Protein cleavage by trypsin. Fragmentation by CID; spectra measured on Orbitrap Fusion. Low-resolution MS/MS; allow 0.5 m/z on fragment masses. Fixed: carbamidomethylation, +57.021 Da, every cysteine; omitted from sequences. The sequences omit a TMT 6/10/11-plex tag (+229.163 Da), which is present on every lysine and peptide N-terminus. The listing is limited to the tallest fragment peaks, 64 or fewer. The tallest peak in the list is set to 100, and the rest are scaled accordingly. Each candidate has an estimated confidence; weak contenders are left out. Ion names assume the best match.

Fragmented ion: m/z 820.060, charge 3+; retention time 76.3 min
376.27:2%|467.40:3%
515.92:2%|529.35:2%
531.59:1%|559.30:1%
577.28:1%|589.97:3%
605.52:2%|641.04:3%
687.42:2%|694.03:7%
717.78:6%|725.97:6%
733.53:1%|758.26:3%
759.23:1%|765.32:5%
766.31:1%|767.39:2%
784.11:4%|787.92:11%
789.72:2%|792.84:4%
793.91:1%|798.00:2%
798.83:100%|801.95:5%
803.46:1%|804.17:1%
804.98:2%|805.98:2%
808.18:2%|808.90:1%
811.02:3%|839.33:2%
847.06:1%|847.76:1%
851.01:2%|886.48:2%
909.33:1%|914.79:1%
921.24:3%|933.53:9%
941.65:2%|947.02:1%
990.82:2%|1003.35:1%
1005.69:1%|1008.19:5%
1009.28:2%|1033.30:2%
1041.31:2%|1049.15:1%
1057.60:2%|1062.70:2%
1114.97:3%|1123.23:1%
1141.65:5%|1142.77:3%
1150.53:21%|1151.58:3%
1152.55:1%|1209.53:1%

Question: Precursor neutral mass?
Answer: 2457.158 Da, found by subtracting 1.00728 from the m/z and multiplying the difference by 3.

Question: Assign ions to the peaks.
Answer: 765.32 y6+; 1008.19 y8+; 933.53 y15++; 766.31 y6+ iso1; 1009.28 y8+ iso1

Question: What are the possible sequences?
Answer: M(+15.99)TDTERDQIDQDAQIFMR (0.99)

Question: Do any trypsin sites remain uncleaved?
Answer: Total missed: 1 (after R6).

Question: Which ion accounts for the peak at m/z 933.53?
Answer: The signal at m/z 933.53 is annotated y15++: the last 15 residues (TERDQIDQDAQIFMR), charge 2+.

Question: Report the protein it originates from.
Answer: Syntaxin-18 (STX18, Q9P2W9), residues 88 to 105.

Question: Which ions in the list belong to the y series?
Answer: y6, y8 and y15.